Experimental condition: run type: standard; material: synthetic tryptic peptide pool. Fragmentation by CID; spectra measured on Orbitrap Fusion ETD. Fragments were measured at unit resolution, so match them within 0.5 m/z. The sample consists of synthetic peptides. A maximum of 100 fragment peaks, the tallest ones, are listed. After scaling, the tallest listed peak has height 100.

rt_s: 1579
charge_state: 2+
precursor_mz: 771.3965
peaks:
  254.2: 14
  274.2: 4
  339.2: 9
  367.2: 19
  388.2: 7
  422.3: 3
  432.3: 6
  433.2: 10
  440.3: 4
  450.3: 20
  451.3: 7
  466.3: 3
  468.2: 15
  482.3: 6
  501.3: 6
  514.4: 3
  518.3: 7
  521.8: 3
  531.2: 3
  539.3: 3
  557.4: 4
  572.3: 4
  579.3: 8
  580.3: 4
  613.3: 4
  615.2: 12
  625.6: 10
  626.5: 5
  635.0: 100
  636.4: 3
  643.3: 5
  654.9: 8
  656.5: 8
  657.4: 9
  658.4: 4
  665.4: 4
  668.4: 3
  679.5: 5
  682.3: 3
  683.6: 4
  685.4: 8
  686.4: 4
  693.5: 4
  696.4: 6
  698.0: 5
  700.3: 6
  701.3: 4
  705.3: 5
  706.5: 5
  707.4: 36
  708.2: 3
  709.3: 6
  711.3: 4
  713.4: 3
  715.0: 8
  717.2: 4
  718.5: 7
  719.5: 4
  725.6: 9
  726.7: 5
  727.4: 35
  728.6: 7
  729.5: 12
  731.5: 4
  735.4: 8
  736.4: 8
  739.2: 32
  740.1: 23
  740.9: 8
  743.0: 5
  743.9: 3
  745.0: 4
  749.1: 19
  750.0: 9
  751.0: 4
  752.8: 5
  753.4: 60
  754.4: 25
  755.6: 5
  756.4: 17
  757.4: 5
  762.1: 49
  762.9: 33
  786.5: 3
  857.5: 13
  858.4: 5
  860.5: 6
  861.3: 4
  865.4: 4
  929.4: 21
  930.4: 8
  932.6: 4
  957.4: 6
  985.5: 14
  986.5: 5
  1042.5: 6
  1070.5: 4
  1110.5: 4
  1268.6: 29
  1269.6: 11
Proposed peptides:
1. LC[Carbamidomethyl]PSVQTPQVQRE (90%)
Calculated mass: 1540.7668 Da | Error: +7.6 ppm | Measured neutral mass: 1540.778 Da | Cleavage: one end was not made by the enzyme | Residues whose order the peaks leave open: L1-C2, P3-V5, P8-Q9, Q11-E13
Assignments:
274.2	b2
432.3	y3
440.3	b4-H2O
531.2	y4
539.3	b5-H2O
557.4	b5
635.0	y11++
657.4	a6
668.4	b6-NH3
685.4	b6
686.4	b6 13C
756.4	y6
757.4	y6 13C
762.1	p-H2O++
786.5	b7
857.5	y7
858.4	y7 13C
865.4	b8-H2O
985.5	y8
986.5	y8 13C
1110.5	b10
1268.6	y11
1269.6	y11 13C